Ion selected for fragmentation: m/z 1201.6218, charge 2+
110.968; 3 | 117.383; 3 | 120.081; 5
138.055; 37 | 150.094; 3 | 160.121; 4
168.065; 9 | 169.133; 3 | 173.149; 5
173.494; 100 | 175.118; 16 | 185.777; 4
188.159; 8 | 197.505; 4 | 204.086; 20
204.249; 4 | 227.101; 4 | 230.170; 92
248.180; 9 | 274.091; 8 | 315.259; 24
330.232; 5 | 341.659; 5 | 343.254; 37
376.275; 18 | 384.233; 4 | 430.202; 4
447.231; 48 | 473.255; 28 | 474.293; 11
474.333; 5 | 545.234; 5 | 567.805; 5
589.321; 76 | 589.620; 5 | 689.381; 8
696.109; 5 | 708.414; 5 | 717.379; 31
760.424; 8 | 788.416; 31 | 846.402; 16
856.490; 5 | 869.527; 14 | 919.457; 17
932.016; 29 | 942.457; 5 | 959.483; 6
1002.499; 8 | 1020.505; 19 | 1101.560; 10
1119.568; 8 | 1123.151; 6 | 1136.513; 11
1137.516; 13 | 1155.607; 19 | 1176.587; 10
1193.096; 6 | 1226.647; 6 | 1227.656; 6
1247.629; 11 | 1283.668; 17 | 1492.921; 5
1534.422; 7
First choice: (tmt)-IMDQAMTVGAPVIGLNDSGGAR (99%)
Modified residues: a TMT 6/10/11-plex tag on the N-terminus
Chemical formula: C98[13C]4H173N28[15N]O33S2
Calculated mass: 2401.2297 Da
Mass error: -0.3 ppm
Matched intensity: 58%
Bonds covered: 14 of 21
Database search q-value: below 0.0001
Residues whose order the peaks leave open: P11-V12, G14-D17, S18-A21
Fragment assignments:
ion	m/z
cleaved tag	230.170
b3	589.321
y5	447.231
b1	343.254
b5	788.416
b4	717.379
a1	315.259
b7	1020.505
y12	1155.607
y14	1283.668
b6	919.457
y1	175.118
y9	846.402
b10	1247.629
b2	474.293
b8-H2O	1101.560
b9	1176.587
b7-H2O	1002.499
a5	760.424
a4	689.381
b8	1119.568
y10	959.483
precursor-NH3++	1193.096
y13 M+1	1227.656
y13	1226.647
y6-NH3	545.234
y10-NH3	942.457
y5-NH3	430.202

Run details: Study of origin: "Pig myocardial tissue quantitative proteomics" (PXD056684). The biological material was derived from Sus scrofa domesticus. Experimental condition: strain: Large White; material: myocardial tissue. Proteins were cut into peptides with trypsin. The spectra come from Orbitrap Fusion, and fragmentation was by HCD.